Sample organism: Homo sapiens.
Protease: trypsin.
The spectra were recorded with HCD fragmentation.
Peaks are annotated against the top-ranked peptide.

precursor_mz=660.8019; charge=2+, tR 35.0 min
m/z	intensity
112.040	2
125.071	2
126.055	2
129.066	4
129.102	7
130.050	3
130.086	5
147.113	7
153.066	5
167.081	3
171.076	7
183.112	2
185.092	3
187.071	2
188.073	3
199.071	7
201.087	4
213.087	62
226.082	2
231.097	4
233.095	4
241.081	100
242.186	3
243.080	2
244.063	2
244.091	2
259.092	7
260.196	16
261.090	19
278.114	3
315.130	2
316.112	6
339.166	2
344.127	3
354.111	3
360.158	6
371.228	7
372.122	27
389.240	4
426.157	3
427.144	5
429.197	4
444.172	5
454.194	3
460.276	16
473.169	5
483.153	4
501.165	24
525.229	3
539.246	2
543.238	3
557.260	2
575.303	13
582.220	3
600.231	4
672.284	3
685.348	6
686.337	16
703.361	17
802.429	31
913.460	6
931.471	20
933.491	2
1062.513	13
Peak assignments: 129.102 y1-H2O, 130.050 b1, 130.086 y1-NH3, 147.113 y1, 187.071 int(DA), 201.087 int(AE), 231.097 a2, 233.095 int(EM-CO), 241.081 b2-H2O, 242.186 y2-H2O, 243.080 int(EM-H2O), 244.091 int(QD), 259.092 b2, 260.196 y2, 261.090 int(EM), 315.130 int(QDA), 316.112 int(DAE), 360.158 int(MEV), 371.228 y3-H2O, 372.122 b3-H2O, 389.240 y3, 429.197 int(DAEL), 444.172 int(QDAE), 460.276 y4, 501.165 b4-H2O, 575.303 y5, 600.231 b5-H2O, 685.348 y6-H2O, 686.337 y6-NH3, 703.361 y6, 802.429 y7, 913.460 y8-H2O, 931.471 y8, 1062.513 y9
Rank 1: (+42.01)-SEMEVQDAELK
ID confidence: 0.99
Competing matches: n/a
Calculated monoisotopic mass: 1319.5915 Da
Precursor mass error: -1.7 ppm
Intensity explained: 73%
Cleavages seen: 10 of 10
Protein's organism: Homo sapiens
Order not fixed by the main ion series: none